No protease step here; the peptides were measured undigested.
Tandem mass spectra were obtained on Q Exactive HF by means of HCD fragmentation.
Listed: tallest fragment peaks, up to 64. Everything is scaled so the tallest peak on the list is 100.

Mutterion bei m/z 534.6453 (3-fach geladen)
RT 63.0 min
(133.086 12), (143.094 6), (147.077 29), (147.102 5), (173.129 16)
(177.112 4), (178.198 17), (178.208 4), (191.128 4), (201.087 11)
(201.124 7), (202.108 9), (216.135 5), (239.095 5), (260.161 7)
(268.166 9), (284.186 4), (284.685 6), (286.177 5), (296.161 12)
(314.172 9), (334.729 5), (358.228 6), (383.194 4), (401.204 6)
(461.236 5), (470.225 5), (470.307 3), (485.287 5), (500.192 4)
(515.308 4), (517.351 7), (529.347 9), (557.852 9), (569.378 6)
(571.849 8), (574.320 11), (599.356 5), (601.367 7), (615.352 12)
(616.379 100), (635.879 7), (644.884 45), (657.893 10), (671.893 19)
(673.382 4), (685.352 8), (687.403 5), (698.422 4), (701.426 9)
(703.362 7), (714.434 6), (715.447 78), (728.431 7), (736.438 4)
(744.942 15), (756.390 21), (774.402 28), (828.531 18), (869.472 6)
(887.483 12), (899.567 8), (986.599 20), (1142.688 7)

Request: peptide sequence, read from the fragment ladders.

Precursor: m/z 534.6453; charge: 3+; neutral mass: 1600.914 Da.

In the y series, reading runs from the C-terminus and begins at water plus a proton (19.018):
y1 147.077: +128.059 = Q
y2 260.161: +113.084 = L/I
y4 529.347: +269.186 = possibly L/I + R (order not shown)
y5 616.379: +87.032 = S
y6 715.447: +99.068 = V
y7 828.531: +113.084 = L/I
y8 899.567: +71.036 = A
y9 986.599: +87.032 = S
From the end of the y ladder to the whole peptide (MH+): 615.32 = an unassigned stretch

b-ion series, N-terminus onward, starting at 1.007 (a proton):
b2 201.087: +200.080 = possibly A + E, or C + P (order not shown)
b3 314.172: +113.085 = L/I
b4 401.204: +87.032 = S
b 703.362: +302.158 = an unassigned stretch
b 774.402: +71.040 = A
b 887.483: +113.081 = L/I

From b 401.204, y 986.599 and the neutral mass: 215.13 = possibly K + S (order not shown)

These singly charged ions give only part of the sequence: [gap 200.080]LS[gap 215.13]SALVS[gap 269.186]LQ. Mass does not tell L from I, so L stands for either.

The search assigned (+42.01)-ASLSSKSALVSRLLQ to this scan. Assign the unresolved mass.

200.080: (+42.01)-AS, 200.080 by calculation
215.13: SK, 215.127 by calculation
269.186: RL, 269.185 by calculation
Calculated mass 1600.915 Da; observed 1600.914 Da.

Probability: 0.99
Peak identities: {"y1": 147.077, "y2": 260.161, "y4": 529.347, "y5": 616.379, "y6": 715.447, "y6^2": 358.228, "y7": 828.531, "y8": 899.567, "y9": 986.599, "y10^2": 557.852, "y11^2": 601.367, "y12^2": 644.884, "y13^2": 701.426, "y14^2": 744.942, "b2": 201.087, "b3": 314.172, "b4": 401.204, "b7": 703.362, "b8": 774.402, "b9": 887.483, "b12^2": 615.352, "b13^2": 671.893, "b14^2": 728.431, "y5-NH3": 599.356, "y6-NH3": 698.422, "y9-NH3^2": 485.287, "y12-H2O^2": 635.879, "b3-H2O": 296.161, "b4-H2O": 383.194, "b5-H2O": 470.225, "b7-H2O": 685.352, "b8-H2O": 756.390, "b9-H2O": 869.472, "a3": 286.177, "internal SL-CO": 173.129, "internal SL": 201.124, "internal SK": 216.135, "internal SRLL": 470.307}